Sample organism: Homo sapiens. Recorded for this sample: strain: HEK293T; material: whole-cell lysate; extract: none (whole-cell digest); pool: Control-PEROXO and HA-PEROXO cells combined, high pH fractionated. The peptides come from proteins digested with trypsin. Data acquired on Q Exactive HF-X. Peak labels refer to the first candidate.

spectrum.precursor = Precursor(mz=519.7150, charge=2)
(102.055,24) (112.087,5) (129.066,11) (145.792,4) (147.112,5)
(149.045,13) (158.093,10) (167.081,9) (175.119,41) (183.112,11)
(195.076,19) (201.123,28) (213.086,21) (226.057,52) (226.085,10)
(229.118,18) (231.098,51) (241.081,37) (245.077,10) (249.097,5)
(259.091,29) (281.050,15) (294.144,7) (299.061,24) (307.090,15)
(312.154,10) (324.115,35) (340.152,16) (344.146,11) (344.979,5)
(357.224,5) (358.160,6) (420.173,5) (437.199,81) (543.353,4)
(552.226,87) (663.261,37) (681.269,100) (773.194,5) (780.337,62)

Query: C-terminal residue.
Residue: arginine (R).

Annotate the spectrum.
y1 (175.12), y2 (324.12), y3 (437.20), y4 (552.23), y5 (681.27), y6 (780.34), b2 (259.09), b3 (358.16), y1-NH3 (158.09), y2-NH3 (307.09), y3-NH3 (420.17), y5-H2O (663.26), b2-H2O (241.08), b3-H2O (340.15), a1 (102.06), a2 (231.10), EV-CO internal (201.12), EV internal (229.12), ED internal (245.08), VED internal (344.15), imm(R-NH3) (112.09)

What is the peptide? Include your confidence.
EEVEDLC(+45.99)R
Confidence: very strong, 99%
Alternatives: none close

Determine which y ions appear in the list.
y1, y2, y3, y4, y5 and y6.